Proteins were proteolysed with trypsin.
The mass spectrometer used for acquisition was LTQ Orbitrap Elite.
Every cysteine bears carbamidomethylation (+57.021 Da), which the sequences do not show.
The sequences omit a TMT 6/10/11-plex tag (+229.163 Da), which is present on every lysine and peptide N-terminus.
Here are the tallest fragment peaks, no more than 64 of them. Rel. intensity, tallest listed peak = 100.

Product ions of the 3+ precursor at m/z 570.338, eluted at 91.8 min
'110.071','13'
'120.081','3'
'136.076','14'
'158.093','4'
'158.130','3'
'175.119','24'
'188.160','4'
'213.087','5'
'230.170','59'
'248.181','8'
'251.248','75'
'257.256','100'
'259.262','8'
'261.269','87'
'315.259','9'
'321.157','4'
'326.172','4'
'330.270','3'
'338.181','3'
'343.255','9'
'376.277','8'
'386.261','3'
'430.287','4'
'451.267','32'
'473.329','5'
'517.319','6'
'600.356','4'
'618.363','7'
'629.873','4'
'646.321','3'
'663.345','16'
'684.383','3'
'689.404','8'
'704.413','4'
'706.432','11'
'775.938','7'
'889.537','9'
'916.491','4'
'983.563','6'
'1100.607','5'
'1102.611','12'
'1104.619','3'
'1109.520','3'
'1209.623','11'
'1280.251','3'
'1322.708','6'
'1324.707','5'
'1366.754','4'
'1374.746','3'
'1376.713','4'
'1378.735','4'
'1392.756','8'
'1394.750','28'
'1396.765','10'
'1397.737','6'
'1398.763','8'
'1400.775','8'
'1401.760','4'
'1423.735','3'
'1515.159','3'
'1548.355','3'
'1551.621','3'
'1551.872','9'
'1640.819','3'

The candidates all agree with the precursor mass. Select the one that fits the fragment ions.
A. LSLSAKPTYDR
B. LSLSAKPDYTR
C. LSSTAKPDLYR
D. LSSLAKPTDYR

C, peptide LSSTAKPDLYR. Series b and y, matched ions: 4 for A, 4 for B, 11 for C and 6 for D.

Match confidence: near certain, 99%
Ions assigned:
- imm. Y, 136.076
- y(1)-NH3, 158.093
- y(1), 175.119
- whole tag, 230.170
- a(1), 315.259
- y(2)-NH3, 321.157
- int(PDL), 326.172
- y(2), 338.181
- b(1), 343.255
- b(2), 430.287
- y(3), 451.267
- b(3), 517.319
- b(4)-H2O, 600.356
- b(4), 618.363
- b(8) 2+, 629.873
- y(5)-NH3, 646.321
- y(5), 663.345
- b(5), 689.404
- y(10), 1366.754